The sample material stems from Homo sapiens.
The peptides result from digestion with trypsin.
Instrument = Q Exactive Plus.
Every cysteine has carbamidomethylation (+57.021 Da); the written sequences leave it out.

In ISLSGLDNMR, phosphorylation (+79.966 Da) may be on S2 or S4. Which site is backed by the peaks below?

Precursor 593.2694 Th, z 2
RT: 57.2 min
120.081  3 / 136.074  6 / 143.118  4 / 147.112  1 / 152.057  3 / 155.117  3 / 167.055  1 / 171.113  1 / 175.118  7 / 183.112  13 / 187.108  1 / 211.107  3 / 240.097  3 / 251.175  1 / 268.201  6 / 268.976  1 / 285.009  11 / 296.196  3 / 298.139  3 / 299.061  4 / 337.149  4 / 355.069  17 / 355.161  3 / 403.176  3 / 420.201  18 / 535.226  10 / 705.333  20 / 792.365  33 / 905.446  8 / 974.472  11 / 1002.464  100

It is S2, and not S4, that fits y7 at 792.365 and y8 at 905.446. The modification is assigned to S2: IS[+79.9663]LSGLDNMR.

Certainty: 99%
What each peak is:
m/z 143.118: internal GL-28
m/z 171.113: internal GL
m/z 175.118: y1
m/z 183.112: b2-98
m/z 296.196: b3-98
m/z 403.176: y3-17
m/z 420.201: y3
m/z 535.226: y4
m/z 705.333: y6
m/z 792.365: y7
m/z 905.446: y8
m/z 974.472: y9-98